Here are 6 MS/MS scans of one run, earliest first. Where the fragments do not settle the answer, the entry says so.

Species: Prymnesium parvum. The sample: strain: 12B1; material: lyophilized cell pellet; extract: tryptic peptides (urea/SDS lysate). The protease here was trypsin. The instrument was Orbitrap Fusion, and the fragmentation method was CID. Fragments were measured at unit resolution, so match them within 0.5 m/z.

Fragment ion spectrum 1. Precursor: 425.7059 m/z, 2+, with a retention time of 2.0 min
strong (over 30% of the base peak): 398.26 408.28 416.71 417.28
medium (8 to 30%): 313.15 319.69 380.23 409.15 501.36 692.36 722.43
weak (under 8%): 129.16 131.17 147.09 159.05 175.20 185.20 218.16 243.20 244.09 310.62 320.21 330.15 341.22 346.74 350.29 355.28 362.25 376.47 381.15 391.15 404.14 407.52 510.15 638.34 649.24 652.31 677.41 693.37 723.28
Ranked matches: no peptide assigned

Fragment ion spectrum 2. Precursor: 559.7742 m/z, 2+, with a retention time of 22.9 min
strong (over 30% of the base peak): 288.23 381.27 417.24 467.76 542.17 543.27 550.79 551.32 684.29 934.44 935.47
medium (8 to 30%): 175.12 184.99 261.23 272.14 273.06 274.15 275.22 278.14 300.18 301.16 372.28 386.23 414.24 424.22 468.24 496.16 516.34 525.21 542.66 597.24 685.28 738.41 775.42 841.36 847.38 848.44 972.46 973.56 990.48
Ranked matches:
1) ALSYSTDPHK [high]
Ion assignments:
ion	m/z
y3	381.27
y4	496.16
y5	597.24
y6	684.29
y7	847.38
y7^2	424.22
y8	934.44
y8^2	467.76
b2	184.99
b3	272.14
b7	738.41
b9	972.46
b4-H2O	417.24
prec-H2O^2	550.79
y6 isotope	685.28
y7 isotope	848.44
y8 isotope	935.47

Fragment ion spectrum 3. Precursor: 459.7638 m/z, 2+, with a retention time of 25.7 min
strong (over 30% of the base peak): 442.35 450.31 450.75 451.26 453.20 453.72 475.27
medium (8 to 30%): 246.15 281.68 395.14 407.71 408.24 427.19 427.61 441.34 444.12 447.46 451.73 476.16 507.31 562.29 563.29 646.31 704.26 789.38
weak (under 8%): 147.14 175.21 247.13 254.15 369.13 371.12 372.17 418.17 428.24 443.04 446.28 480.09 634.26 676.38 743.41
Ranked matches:
1) RGAAPPPPR [low]
2) AGIMVSIAR isolated at M+1 [very low]
The evidence is split between these peptides.
Ion assignments (best match):
ion	m/z
y1	175.21
y3	369.13
y6	634.26
b5	453.20
y2-H2O	254.15
prec-H2O^2	450.75

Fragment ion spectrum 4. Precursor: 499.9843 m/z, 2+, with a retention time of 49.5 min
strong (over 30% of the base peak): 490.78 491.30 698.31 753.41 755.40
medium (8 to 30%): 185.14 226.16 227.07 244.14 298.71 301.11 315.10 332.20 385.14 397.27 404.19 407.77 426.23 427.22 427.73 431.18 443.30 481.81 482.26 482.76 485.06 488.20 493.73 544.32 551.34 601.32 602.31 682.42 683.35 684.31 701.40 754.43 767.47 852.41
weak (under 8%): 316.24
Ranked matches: unknown

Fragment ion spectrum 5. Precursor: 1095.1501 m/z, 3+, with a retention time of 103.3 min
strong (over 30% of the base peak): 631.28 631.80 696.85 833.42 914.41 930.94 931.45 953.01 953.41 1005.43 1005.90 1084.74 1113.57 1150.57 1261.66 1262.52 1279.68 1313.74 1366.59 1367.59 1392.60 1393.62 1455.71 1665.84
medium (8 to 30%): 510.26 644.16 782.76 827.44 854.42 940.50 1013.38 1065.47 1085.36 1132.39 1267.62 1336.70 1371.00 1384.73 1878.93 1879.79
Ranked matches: unassigned

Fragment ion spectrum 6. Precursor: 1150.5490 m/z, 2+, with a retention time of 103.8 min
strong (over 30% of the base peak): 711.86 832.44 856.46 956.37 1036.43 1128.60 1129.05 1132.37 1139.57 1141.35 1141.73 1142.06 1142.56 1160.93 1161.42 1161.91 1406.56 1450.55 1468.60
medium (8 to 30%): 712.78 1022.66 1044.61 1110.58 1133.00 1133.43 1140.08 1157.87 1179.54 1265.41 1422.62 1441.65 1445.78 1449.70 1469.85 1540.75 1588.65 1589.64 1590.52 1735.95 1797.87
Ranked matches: not identified